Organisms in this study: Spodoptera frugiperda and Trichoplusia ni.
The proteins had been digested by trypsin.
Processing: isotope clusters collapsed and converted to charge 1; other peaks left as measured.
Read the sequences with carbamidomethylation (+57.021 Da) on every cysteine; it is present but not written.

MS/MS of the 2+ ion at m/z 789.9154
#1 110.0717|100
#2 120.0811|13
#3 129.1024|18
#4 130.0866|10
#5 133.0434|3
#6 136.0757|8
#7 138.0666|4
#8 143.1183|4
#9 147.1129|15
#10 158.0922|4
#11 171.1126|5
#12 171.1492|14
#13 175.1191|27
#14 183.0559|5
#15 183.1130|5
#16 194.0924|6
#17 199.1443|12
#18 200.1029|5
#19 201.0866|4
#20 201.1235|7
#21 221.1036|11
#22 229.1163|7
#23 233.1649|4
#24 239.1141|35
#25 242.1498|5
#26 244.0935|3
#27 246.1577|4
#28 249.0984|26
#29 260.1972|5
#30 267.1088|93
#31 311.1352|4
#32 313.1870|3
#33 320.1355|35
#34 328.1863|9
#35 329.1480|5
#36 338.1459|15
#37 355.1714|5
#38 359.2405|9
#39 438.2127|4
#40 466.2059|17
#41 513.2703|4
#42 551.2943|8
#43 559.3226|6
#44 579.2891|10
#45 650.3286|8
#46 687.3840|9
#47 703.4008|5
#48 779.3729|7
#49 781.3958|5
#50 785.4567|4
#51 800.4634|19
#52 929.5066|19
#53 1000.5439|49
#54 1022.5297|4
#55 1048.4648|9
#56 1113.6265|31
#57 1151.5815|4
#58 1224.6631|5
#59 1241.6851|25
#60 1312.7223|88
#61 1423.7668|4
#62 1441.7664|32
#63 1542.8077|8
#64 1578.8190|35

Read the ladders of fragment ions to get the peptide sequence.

Precursor: m/z 789.9154; charge: 2+; neutral mass: 1577.816 Da.

From the C-terminus, the y series, with water plus one proton (19.018) as its origin:
y1 175.1191: +156.1013 = R
y2 246.1577: +71.0386 = A
y3 359.2405: +113.0828 = L/I
y5 559.3226: +200.0821 = a gap consistent with A + E
y6 687.3840: +128.0614 = Q
y7 800.4634: +113.0794 = L/I
y8 929.5066: +129.0432 = E
y9 1000.5439: +71.0373 = A
y10 1113.6265: +113.0826 = L/I
y11 1241.6851: +128.0586 = Q
y12 1312.7223: +71.0372 = A
y13 1441.7664: +129.0441 = E
Spacing between the final y ion and MH+: 137.06 = H

The b ions, taken from the N-terminus, build up from a proton (1.007):
b2 267.1088: +266.1015 = a gap consistent with E + H
b3 338.1459: +71.0371 = A
b4 466.2059: +128.0600 = Q
b5 579.2891: +113.0832 = L/I
b6 650.3286: +71.0395 = A
b7 779.3729: +129.0443 = E

That gives HEAQLAELQ[200.0821]LAR; these steps do not settle the rest. Any L could be I.

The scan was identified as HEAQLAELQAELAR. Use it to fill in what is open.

200.0821 = AE (calculated 200.080)
Total: 1577.816 Da calculated, 1577.816 Da from the precursor.

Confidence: 0.99
Labelled peaks:
- 110.0717: imm(H)
- 158.0922: y1-NH3
- 175.1191: y1
- 200.1029: int(AQ)
- 201.0866: int(EA)
- 239.1141: a2
- 242.1498: int(QL)
- 246.1577: y2
- 249.0984: b2-H2O
- 267.1088: b2
- 311.1352: int(EAQ-H2O)
- 313.1870: int(AQL)
- 320.1355: b3-H2O
- 329.1480: int(EAQ)
- 338.1459: b3
- 359.2405: y3
- 438.2127: b8-NH3^2
- 466.2059: b4
- 551.2943: a5
- 559.3226: y5
- 579.2891: b5
- 650.3286: b6
- 687.3840: y6
- 779.3729: b7
- 781.3958: p-NH3^2
- 800.4634: y7
- 929.5066: y8
- 1000.5439: y9
- 1113.6265: y10
- 1224.6631: y11-NH3
- 1241.6851: y11
- 1312.7223: y12
- 1423.7668: y13-H2O
- 1441.7664: y13
- 1578.8190: p